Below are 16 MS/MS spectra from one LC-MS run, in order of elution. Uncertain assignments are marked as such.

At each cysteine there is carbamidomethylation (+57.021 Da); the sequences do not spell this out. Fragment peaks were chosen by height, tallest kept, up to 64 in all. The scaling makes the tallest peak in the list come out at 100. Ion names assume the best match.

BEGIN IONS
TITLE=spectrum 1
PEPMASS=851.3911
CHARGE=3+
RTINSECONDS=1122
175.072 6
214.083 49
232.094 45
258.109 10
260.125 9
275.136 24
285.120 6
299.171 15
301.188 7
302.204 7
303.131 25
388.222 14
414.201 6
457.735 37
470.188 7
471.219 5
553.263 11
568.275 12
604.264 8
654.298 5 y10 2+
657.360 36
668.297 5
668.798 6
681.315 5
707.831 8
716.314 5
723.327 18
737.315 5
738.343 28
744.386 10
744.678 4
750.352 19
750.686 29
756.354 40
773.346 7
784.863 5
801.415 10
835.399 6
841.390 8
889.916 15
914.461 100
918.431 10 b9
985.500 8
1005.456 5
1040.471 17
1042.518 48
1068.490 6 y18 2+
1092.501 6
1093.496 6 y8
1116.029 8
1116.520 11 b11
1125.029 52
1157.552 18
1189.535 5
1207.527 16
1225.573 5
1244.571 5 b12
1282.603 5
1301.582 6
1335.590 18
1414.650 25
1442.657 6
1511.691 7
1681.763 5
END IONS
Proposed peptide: DKDGSADTKPTQVDTSRSYYMW with an M+1 precursor [45%]

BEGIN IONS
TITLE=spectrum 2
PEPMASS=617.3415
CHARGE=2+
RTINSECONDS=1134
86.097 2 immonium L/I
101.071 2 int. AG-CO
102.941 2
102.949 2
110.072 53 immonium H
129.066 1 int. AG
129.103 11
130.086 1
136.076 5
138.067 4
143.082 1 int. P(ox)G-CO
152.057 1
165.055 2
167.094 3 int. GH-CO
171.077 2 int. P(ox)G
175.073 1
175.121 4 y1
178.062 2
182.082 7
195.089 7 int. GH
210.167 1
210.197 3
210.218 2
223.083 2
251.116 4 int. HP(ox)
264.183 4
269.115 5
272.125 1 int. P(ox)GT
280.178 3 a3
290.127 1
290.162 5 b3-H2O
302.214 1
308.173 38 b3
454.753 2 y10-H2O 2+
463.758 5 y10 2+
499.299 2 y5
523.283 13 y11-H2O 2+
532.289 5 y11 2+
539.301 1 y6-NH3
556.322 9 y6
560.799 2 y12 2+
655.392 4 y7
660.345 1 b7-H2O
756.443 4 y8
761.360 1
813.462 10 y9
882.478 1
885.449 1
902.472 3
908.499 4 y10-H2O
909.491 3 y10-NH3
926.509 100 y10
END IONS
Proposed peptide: IGHP(ox)GTVGPAGVR [90%]

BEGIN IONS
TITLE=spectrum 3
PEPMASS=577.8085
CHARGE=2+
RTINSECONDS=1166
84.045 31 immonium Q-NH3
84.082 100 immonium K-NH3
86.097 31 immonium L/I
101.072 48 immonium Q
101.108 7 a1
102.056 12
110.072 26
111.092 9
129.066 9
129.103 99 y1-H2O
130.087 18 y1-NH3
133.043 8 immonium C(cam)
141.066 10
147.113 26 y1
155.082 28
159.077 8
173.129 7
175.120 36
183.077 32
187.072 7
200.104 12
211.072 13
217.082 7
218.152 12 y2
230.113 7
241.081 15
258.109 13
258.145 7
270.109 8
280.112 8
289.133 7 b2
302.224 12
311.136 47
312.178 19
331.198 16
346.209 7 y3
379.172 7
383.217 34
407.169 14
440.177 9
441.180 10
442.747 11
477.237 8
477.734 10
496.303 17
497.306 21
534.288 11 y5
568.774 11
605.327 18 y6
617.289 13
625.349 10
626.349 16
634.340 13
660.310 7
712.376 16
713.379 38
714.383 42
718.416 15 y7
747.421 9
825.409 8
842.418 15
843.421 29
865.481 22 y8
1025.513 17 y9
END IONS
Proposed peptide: KCFLASTQAK with an M+1 precursor [99%]

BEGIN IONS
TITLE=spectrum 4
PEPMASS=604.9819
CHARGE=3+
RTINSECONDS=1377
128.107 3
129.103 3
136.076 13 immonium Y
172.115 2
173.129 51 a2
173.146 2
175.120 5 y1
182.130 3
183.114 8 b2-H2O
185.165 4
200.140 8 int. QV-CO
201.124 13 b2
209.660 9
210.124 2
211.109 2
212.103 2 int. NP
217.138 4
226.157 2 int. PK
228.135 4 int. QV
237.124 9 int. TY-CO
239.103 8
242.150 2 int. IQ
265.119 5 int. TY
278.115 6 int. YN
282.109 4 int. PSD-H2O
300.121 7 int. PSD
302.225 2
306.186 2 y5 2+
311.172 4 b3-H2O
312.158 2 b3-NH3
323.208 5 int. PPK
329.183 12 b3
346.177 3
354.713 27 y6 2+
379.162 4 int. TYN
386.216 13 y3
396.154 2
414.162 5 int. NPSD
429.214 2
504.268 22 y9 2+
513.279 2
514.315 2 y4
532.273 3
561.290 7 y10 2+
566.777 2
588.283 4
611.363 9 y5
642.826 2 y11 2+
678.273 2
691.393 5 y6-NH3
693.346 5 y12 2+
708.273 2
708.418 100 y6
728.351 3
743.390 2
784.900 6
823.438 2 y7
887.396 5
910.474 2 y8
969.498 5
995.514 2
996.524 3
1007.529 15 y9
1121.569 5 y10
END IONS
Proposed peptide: SIQVTYNPSDPPKPNR [75%]

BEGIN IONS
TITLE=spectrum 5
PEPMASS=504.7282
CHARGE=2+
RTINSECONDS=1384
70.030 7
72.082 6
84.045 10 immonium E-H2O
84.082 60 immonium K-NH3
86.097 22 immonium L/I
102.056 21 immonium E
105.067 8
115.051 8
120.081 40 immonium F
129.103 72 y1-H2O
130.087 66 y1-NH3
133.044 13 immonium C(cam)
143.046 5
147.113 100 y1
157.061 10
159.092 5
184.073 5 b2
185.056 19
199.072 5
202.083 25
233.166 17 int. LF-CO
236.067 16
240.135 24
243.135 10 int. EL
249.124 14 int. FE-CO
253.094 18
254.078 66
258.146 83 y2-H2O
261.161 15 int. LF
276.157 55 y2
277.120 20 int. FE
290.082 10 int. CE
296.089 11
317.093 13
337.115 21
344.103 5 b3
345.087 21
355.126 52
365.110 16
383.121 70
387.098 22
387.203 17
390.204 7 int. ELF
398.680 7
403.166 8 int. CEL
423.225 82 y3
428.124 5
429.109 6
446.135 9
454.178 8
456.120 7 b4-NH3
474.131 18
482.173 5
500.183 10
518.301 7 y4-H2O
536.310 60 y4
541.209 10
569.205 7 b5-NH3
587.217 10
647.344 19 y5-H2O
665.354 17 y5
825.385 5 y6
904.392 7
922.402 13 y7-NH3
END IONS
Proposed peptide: S(-h2o)NCELFEK [55%]; else SNCE(-h2o)LFEK [30%]
The peaks do not settle the modification site.

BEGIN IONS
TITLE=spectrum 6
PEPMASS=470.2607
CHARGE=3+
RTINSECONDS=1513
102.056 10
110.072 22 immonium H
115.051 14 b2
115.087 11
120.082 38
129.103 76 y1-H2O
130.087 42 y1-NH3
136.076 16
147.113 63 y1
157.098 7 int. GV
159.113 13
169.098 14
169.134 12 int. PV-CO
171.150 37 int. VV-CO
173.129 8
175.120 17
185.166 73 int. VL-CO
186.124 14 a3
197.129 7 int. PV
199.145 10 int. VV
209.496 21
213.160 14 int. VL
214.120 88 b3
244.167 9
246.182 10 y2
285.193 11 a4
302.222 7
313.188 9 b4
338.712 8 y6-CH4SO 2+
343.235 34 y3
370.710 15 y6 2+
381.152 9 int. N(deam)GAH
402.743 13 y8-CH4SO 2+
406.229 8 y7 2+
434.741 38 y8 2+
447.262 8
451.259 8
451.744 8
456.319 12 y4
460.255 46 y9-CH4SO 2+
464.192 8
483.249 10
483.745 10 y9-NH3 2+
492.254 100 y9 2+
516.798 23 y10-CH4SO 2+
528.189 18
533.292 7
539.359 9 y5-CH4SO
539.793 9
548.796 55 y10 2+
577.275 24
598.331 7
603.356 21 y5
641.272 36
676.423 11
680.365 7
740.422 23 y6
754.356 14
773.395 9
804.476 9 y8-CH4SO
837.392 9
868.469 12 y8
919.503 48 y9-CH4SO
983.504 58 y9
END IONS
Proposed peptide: GGVVLN(deam)GAHM(ox)LPVK [99%]

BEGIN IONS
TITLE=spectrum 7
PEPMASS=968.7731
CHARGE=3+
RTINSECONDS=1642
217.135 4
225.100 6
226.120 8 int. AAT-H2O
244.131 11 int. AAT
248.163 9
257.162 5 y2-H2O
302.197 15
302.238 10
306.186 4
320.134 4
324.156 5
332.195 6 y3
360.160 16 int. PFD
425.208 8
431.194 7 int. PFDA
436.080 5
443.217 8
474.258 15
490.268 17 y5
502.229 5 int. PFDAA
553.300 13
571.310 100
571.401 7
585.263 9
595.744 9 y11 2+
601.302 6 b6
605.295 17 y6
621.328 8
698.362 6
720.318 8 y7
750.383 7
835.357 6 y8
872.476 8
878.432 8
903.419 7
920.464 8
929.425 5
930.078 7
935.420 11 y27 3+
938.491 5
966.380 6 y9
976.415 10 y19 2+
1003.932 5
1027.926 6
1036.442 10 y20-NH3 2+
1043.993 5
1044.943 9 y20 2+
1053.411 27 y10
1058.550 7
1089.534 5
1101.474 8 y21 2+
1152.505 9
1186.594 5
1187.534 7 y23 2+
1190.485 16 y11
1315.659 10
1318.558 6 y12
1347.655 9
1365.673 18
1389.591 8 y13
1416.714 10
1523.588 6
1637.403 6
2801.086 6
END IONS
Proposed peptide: VPFDAATLHTSTAMAAQHSMDDDGTGQK with an M+1 precursor [99%]

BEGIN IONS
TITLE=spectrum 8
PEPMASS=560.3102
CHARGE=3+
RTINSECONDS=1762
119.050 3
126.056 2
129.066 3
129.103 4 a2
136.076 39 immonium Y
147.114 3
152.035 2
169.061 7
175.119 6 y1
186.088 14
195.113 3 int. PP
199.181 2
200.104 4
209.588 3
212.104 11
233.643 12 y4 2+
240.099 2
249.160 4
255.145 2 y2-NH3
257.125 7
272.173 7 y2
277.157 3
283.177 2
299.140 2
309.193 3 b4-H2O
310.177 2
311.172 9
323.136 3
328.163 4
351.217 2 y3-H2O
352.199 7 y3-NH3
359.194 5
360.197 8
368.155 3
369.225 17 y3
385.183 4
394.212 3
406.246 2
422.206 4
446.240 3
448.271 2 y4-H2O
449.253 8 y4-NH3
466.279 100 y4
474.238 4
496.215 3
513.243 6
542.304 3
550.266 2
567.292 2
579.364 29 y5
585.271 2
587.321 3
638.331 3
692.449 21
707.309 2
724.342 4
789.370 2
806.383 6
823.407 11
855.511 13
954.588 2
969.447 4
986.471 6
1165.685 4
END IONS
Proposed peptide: GVGLHALSGGYSLPPPR with an M+1 precursor [90%]

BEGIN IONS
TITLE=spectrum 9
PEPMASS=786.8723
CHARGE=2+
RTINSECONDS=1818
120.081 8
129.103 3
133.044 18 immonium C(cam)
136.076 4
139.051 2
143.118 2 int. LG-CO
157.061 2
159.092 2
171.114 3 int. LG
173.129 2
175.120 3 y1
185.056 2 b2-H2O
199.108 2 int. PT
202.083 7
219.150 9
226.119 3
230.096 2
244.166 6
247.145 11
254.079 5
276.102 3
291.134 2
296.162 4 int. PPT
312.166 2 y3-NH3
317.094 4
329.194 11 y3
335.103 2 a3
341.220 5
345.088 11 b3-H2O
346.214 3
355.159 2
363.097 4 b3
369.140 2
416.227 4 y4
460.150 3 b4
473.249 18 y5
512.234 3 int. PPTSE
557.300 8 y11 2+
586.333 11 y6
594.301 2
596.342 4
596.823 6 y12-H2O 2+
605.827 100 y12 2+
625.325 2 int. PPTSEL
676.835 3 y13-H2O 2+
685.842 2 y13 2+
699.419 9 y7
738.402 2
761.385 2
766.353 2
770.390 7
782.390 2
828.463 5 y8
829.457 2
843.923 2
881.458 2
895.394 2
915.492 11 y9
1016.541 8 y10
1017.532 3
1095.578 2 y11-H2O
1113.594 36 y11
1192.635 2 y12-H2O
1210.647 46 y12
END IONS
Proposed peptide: N(deam)SCPPTSELLGSPGR [98%]

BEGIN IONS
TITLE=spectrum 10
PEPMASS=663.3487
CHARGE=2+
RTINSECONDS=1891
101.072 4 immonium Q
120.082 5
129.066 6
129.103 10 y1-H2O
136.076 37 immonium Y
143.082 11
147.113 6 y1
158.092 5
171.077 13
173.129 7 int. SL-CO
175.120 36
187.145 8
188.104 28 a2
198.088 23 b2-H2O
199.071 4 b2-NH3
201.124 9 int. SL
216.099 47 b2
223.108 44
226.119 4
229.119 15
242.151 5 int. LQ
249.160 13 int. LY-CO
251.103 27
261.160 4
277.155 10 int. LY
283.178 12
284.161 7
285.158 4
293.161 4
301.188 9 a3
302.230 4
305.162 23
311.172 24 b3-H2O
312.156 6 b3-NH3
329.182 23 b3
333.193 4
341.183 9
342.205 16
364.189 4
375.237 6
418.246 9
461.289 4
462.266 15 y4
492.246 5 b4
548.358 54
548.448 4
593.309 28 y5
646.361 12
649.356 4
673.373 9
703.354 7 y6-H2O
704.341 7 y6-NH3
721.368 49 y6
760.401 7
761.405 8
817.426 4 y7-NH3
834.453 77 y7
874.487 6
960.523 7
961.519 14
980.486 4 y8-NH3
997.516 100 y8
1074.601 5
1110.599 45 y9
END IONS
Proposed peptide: NTLYLQMS(fo)SLK [45%]; else NTLYLQMSS(fo)LK [45%]
The peaks do not settle the modification site.

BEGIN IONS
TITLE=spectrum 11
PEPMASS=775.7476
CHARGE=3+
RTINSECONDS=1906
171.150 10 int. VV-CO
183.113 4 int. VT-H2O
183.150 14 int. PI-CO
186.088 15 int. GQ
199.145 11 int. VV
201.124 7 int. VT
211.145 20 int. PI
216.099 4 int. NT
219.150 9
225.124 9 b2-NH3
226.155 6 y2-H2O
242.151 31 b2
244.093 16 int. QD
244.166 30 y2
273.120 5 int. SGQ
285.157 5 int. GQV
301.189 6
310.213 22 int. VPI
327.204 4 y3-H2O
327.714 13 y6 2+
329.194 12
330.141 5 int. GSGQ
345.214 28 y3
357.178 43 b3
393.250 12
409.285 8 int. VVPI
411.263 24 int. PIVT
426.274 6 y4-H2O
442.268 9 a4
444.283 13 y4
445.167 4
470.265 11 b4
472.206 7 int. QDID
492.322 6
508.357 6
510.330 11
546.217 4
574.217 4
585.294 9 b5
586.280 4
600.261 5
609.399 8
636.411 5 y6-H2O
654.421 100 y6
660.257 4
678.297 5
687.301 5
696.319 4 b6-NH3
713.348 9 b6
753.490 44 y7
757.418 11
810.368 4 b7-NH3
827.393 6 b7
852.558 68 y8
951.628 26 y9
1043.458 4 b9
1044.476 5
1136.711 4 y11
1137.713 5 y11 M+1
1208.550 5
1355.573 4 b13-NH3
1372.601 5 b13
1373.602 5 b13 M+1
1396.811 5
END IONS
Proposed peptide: IQDIDQNTDGSGQVVVPIVTPK with an M+2 precursor [99%]

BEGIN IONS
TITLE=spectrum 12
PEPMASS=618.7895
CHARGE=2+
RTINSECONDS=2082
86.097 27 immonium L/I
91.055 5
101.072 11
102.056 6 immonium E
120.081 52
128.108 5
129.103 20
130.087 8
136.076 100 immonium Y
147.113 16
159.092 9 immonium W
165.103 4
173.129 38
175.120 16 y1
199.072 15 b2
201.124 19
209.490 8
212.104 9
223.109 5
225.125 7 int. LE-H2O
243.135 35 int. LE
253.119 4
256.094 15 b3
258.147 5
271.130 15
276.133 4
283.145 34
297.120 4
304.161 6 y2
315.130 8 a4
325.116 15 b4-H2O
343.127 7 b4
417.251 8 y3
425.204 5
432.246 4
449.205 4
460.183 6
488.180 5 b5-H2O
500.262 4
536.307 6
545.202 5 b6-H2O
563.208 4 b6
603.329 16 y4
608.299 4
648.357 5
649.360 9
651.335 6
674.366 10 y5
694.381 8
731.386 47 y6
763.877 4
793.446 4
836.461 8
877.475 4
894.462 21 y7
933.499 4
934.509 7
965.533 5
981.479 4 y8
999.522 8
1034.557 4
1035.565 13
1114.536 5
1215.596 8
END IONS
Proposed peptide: TN(-nh3)GSYGAWLER [75%]

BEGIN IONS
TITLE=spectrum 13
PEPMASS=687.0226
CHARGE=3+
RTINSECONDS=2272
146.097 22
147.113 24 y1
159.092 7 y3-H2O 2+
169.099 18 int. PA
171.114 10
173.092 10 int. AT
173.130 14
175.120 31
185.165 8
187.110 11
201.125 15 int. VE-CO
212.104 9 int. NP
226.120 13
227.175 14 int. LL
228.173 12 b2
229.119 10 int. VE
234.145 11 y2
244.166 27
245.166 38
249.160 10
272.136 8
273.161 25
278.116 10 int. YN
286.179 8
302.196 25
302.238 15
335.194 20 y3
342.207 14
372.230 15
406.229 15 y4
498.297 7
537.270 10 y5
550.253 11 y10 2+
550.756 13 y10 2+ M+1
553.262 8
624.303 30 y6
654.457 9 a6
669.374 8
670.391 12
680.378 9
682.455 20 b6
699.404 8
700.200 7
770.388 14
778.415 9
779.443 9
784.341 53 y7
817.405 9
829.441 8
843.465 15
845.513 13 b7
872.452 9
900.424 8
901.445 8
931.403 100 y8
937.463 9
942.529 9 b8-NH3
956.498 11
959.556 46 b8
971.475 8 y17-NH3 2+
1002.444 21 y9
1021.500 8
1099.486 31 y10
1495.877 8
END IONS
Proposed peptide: VKVELLYNPAFCSMATSK with an M+1 precursor [99%]

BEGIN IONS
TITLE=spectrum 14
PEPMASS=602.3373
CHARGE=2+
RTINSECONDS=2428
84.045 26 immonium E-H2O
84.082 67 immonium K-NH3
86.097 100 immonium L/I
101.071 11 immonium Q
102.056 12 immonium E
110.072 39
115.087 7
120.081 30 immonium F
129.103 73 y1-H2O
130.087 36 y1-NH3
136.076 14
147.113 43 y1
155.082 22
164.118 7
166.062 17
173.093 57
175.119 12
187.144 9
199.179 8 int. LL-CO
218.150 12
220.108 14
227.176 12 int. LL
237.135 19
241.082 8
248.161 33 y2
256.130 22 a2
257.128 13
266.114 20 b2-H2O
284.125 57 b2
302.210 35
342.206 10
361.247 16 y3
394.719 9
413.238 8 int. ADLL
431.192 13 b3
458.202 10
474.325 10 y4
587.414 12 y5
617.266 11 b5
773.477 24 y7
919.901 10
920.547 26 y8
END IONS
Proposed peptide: (+26)-EQFADLLLTK [90%]

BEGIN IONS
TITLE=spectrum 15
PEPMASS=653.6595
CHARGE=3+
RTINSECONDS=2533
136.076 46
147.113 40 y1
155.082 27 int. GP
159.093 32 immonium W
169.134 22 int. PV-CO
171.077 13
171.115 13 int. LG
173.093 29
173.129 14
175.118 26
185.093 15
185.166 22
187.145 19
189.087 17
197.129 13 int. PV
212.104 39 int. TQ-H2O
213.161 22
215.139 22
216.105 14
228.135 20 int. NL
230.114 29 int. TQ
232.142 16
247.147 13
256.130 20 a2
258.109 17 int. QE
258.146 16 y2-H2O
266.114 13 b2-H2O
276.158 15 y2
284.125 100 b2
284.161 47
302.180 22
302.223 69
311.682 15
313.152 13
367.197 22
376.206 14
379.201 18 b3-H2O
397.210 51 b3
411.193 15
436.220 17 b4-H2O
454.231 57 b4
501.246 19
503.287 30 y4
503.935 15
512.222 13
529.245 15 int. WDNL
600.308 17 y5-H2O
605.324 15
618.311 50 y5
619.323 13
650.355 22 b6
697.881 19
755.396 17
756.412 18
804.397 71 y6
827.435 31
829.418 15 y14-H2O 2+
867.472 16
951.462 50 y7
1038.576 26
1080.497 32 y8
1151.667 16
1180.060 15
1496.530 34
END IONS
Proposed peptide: (+26)-EQLGPVTQEFWDNLEK [45%]; else (+26)-EQIGPVTQEFWDNLEK [45%]
I/L variants: identical fragment masses.

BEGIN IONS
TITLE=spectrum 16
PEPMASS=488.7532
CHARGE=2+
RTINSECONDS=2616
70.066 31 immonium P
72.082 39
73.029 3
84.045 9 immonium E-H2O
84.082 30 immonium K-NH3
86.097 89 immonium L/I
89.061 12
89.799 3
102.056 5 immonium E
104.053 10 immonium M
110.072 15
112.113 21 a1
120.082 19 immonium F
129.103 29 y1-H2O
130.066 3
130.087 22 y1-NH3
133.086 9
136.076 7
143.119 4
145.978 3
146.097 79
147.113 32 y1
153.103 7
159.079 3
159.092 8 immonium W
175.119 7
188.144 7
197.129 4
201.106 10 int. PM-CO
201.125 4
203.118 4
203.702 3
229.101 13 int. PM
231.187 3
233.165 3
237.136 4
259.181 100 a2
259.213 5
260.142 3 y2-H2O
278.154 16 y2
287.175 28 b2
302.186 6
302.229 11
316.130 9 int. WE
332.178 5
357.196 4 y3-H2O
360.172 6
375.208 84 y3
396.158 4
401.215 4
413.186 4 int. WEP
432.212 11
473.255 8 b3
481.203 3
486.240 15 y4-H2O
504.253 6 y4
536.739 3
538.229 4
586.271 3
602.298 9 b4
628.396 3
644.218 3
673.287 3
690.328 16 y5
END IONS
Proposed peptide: (+26)-LFWEPMK [90%]

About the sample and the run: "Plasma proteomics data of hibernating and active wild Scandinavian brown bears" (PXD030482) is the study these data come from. The sample under study is from Ursus arctos arctos. Plasma proteomics of wild subadult Scandinavian brown bears sampled during hibernation (winter) and in the active state (summer). Paired winter and summer samples from the same bears allow identification of proteins linked to hibernation physiology. Experimental condition: material: blood plasma (EDTA); extract: 50K MWCO filter permeate. enzyme=trypsin. Peptides were fragmented with HCD and the spectra were recorded on Q Exactive HF.